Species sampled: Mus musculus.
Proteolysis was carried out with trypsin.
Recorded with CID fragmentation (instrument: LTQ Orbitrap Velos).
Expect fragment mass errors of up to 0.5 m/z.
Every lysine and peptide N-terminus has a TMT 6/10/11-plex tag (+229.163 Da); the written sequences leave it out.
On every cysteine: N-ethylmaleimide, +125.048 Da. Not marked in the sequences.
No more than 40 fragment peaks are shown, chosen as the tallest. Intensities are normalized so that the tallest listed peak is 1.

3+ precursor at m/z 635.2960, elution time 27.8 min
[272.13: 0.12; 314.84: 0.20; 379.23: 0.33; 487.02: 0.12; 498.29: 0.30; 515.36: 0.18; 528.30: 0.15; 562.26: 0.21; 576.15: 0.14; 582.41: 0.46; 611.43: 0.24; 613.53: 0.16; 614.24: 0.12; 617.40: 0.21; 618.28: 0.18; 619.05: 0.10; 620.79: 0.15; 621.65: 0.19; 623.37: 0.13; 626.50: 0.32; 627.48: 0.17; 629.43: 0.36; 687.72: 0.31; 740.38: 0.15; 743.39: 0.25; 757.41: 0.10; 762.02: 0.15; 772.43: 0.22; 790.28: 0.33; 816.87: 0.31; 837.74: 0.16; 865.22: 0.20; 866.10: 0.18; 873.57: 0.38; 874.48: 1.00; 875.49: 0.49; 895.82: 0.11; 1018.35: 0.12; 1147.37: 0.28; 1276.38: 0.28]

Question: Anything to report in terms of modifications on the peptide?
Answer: The answer is no.

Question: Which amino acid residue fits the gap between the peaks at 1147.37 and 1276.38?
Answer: The spacing of 129.01 matches glutamate (E), whose residue mass is 129.04.

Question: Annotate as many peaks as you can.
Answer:
* 272.13 = y2 +PR
* 314.84 = y5^2 +ISR
* 757.41 = y6 +E
* 379.23 = y6^2
* 772.43 = y11^2
* 562.26 = b3 +MSN
* 790.28 = b4 +C
* 1018.35 = b5 +C
* 1147.37 = b6 +E
* 1276.38 = b7 +E
* 816.87 = b10^2 +ISR
* 865.22 = b11^2 +P
* 498.29 = y4-NH3
* 740.38 = y6-NH3
* 515.36 = y4 or y11^3
* 629.43 = precursor-H2O^3

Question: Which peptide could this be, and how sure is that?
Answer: MSNCCEEISRPR
Est. probability: 99%

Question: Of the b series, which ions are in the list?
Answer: b3, b4, b5, b6, b7, b10 and b11.

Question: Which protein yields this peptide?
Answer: Palmitoyltransferase ZDHHC21 (Zdhhc21, Q9D270), residues 215 to 226.

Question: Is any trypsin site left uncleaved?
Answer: It has none.